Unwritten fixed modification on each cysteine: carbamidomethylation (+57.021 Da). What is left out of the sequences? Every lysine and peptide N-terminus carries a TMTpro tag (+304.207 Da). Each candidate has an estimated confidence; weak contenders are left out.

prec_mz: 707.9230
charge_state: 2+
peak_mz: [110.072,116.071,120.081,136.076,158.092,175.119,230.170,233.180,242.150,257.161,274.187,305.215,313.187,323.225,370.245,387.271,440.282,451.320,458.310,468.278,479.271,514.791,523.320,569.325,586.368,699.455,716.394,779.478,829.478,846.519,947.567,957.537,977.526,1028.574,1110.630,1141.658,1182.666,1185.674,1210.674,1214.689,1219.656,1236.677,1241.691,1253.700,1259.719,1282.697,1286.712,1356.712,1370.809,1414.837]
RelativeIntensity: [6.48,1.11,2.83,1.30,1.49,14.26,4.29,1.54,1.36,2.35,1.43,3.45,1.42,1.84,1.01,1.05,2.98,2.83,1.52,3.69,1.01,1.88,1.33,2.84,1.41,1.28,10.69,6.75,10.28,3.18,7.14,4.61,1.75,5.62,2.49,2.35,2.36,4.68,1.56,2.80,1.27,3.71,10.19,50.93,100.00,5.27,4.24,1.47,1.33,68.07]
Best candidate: YTFIQALVR
Assignment confidence: 99%
Formula: C61[13C]7H108N14[15N]2O16
Theoretical neutral mass: 1413.8305 Da
Error: +0.7 ppm
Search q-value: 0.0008
Protein match: Nuclear pore complex protein Nup205 (NUP205, A0A9F2R7A7)
Location: 1696-1704
Species: Python bivittatus
Precursor neutral mass: 1413.831 Da
Order not fixed by the main ion series: none
What each peak is: 120.081 F immonium | 136.076 Y immonium | 158.092 y1-NH3 | 175.119 y1 | 257.161 y2-NH3 | 274.187 y2 | 305.215 intact tag | 313.187 internal IQA | 370.245 y3-NH3 | 387.271 y3 | 440.282 a1 | 458.310 y4 | 468.278 b1 | 569.325 b2 | 586.368 y5 | 699.455 y6 | 716.394 b3 | 829.478 b4 | 846.519 y7 | 947.567 y8 | 957.537 b5 | 1028.574 b6 | 1141.658 b7 | 1414.837 precursor

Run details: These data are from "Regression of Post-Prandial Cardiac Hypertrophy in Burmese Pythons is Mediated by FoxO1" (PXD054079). Sample origin: Python bivittatus. Sample conditions: material: heart ventricle tissue; mixed: pooled feeding timepoints (TMT multiplex). The proteins had been digested by trypsin. The instrument used was Q Exactive HF-X. Fragment peaks have been charge-reduced to 1+ wherever their charge could be determined.